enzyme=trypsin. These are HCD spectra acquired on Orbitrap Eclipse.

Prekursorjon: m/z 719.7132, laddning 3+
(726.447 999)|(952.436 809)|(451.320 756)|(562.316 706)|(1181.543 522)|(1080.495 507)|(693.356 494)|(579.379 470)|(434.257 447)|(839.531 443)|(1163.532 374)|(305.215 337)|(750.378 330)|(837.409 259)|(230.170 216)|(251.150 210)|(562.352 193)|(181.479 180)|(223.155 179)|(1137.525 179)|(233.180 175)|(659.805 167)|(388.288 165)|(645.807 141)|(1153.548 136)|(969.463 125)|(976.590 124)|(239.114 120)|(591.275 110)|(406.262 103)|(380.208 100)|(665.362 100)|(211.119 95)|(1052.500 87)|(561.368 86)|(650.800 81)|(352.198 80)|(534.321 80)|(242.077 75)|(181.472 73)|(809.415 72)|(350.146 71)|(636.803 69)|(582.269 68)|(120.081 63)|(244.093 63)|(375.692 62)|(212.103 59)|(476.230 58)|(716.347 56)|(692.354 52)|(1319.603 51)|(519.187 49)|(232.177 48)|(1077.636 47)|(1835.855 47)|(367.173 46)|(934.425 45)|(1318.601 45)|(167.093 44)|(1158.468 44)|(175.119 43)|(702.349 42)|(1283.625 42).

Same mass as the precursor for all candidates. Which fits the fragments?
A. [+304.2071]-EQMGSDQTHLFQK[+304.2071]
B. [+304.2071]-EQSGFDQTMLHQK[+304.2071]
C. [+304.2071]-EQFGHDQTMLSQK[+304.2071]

Selected: A, [+304.2071]-EQMGSDQTHLFQK[+304.2071]. b and y ions with a match: 17 for A, 4 for B and 4 for C.

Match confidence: 0.99
Peak labels:
451.32,y1+
579.38,y2+
726.45,y3+
839.53,y4+
976.59,y5+
1077.64,y6+
434.26,b1+
562.32,b2+
693.36,b3+
750.38,b4+
837.41,b5+
952.44,b6+
1080.50,b7+
1181.54,b8+
1318.60,b9+
659.81,b9++
716.35,b10++
561.37,y2-H2O+
562.35,y2-NH3+
934.43,b6-H2O+
1163.53,b8-H2O+
650.80,b9-H2O++
406.26,a1+
534.32,a2+
665.36,a3+
809.42,a5+
1052.50,a7+
1153.55,a8+
211.12,int TH-CO
223.16,int HL-CO
239.11,int TH
244.09,int DQ
251.15,int HL
352.20,int THL
367.17,int QTH
120.08,imm. F
305.22,cleaved tag
1319.60,b9+ isotope